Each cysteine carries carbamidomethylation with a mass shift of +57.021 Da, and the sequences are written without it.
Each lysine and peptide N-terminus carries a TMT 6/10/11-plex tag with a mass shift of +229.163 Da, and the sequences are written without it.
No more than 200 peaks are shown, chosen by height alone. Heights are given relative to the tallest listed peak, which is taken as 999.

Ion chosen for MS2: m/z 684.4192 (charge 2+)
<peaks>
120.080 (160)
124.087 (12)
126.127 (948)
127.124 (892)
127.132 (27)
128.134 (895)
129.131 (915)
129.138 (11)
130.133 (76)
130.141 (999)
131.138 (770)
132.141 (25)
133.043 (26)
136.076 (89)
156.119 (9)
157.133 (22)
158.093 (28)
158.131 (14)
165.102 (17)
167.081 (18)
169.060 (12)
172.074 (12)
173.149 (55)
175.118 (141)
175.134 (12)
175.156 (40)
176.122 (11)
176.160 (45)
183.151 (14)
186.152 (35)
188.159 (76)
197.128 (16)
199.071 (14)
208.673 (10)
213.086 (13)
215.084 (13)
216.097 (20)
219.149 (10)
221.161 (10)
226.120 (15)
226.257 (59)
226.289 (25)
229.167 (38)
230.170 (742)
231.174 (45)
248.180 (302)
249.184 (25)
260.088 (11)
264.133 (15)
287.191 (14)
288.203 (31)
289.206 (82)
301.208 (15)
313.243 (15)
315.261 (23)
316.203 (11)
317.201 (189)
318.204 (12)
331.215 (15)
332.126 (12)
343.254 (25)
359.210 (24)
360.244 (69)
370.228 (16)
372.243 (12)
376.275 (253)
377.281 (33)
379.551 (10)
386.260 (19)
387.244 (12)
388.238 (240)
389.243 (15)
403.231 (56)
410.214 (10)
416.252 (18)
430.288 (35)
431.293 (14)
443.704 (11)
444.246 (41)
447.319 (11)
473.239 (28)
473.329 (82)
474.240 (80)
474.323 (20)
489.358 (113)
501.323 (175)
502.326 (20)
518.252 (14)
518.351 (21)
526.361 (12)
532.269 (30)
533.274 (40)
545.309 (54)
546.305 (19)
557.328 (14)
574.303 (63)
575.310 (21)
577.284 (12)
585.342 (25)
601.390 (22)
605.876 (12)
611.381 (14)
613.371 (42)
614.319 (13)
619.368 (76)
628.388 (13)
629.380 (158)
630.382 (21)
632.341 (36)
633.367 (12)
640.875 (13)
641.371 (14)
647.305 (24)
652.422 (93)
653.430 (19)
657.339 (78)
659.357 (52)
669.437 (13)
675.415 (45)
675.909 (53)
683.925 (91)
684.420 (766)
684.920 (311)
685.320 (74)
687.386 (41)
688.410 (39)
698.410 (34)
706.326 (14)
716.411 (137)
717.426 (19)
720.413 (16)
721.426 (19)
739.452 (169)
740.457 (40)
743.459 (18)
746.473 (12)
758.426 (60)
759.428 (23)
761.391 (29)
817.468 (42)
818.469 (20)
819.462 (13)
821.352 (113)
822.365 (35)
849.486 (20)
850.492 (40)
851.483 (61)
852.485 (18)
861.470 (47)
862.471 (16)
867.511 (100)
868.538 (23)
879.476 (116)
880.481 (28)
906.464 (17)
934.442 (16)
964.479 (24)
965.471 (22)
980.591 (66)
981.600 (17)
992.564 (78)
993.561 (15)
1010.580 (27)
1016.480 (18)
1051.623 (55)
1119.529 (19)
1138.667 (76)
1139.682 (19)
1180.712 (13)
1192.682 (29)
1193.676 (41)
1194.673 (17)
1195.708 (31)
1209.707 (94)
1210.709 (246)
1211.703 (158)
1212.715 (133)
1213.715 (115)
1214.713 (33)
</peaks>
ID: SALQSYLK
Chance of being right: 99%
Molecular formula: C57[13C]8H108N12[15N]2O17 | Monoisotopic mass: 1366.8226 Da | Precursor error: +0.9 ppm | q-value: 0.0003 | Source protein: Transcription termination factor 2 (TTF2, Q9UNY4) | Protein positions: 864-871 | Organism: Homo sapiens | Observed mass: 1366.824 Da
Fragment matches:
130.141: reporter
126.127: reporter
129.131: reporter
128.134: reporter
127.124: reporter
131.138: reporter
684.420: p^2
230.170: whole tag
684.920: p^2 isotope
376.275: y1
388.238: b2
317.201: b1
501.323: b3
739.452: y4
629.380: b4
716.411: b5
879.476: b6
489.358: y2
867.511: y5
652.422: y3
136.076: Y immonium
289.206: a1
473.329: a3
992.564: b7
130.133: reporter
360.244: a2
980.591: y6
851.483: a6
1051.623: y7
675.909: p-NH3^2
861.470: b6-H2O
231.174: whole tag isotope
675.415: p-H2O^2
740.457: y4 isotope
850.492: y5-NH3
377.281: y1 isotope
880.481: b6 isotope
127.132: reporter
132.141: reporter isotope
601.390: a4
630.382: b4 isotope
502.326: b3 isotope
653.430: y3 isotope
852.485: a6 isotope
981.600: y6 isotope
862.471: b6-H2O isotope
370.228: y4^2
993.561: b7 isotope
389.243: b2 isotope
318.204: b1 isotope
129.138: reporter

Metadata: Sample source (organism): Homo sapiens. Recorded for this sample: strain: SaOS-2; material: osteosarcoma cells; tmt mix: MST4 overexpression and empty vector control, three replicates each. The digesting enzyme was trypsin. Instrument and fragmentation method: Orbitrap Fusion, HCD.